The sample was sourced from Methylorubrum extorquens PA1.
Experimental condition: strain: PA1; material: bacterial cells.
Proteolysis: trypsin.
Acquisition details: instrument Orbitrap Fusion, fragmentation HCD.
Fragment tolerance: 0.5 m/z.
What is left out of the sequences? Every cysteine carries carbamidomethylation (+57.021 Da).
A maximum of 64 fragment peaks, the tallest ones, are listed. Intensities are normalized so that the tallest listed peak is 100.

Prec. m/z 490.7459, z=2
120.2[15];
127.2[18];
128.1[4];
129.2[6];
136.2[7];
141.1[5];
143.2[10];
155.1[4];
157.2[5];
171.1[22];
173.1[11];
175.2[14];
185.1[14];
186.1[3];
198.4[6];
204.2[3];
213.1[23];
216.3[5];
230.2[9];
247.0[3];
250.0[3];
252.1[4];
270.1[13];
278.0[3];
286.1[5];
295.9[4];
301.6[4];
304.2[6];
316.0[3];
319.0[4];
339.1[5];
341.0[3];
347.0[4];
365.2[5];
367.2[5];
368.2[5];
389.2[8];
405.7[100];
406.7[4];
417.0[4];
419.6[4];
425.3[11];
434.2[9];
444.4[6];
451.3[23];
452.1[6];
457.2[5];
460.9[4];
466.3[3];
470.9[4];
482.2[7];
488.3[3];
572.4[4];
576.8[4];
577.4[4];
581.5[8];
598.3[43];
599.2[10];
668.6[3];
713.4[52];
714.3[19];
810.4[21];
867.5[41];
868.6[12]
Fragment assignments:
- Imm-F, 120.2
- a(2), 143.2
- y(1)-H2O, 157.2
- b(2), 171.1
- y(1), 175.2
- y(2), 304.2
- b(4)-H2O, 365.2
- y(6)^2, 405.7
- y(7)-H2O^2, 425.3
- y(3)-NH3 or y(7)^2, 434.2
- y(3), 451.3
- y(3)+i, 452.1
- y(4), 598.3
- y(4)+i, 599.2
- y(5), 713.4
- y(5)+i, 714.3
- y(6), 810.4
- y(7), 867.5
- y(7)+i, 868.6
ID: IGPDFFER
Conf.: 0.99
Mods: none | Chemical formula: C46H65N11O13 | Calculated monoisotopic mass: 979.4763 Da | Bond coverage: 7 of 7